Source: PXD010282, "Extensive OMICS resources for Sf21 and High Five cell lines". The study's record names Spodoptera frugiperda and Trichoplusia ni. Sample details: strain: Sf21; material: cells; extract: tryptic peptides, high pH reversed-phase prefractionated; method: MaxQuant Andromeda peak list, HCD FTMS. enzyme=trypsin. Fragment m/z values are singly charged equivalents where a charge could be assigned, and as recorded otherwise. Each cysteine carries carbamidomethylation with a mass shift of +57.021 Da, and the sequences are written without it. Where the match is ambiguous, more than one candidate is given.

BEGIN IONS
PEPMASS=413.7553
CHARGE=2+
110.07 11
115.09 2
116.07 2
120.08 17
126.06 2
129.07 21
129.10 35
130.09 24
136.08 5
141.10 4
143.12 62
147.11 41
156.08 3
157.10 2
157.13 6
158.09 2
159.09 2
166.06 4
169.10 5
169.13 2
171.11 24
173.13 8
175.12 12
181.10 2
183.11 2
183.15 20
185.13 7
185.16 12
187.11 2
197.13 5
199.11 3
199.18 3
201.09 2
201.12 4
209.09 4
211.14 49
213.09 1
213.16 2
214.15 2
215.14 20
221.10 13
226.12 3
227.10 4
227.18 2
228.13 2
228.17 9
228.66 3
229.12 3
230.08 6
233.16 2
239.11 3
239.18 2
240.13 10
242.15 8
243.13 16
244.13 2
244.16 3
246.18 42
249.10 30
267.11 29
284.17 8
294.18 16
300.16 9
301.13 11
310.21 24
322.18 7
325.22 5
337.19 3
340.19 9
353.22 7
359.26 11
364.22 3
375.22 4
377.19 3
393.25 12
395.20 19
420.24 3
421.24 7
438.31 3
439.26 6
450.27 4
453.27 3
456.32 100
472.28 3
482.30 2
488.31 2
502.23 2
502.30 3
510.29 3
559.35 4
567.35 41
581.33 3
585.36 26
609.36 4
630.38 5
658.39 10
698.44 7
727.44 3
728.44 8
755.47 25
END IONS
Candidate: AGIEPLVK 50%; alternatively AGLEPLVK 50%
The I/L forms fit the peaks equally well.
Explained peaks, taking the likeliest candidate: 129.07 [b2+], 129.10 [y1-H2O+], 130.09 [y1-NH3+], 147.11 [y1+], 214.15 [a3+], 228.17 [y2-H2O+], 228.66 [y4++], 242.15 [b3+], 246.18 [y2+], 300.16 [internal GIE], 310.21 [internal PLV], 322.18 [internal IEP-H2O], 340.19 [internal IEP], 359.26 [y3+], 438.31 [y4-H2O+], 439.26 [internal EPLV], 453.27 [internal IEPL], 456.32 [y4+], 567.35 [y5-H2O+], 581.33 [b6+], 585.36 [y5+], 698.44 [y6+], 755.47 [y7+]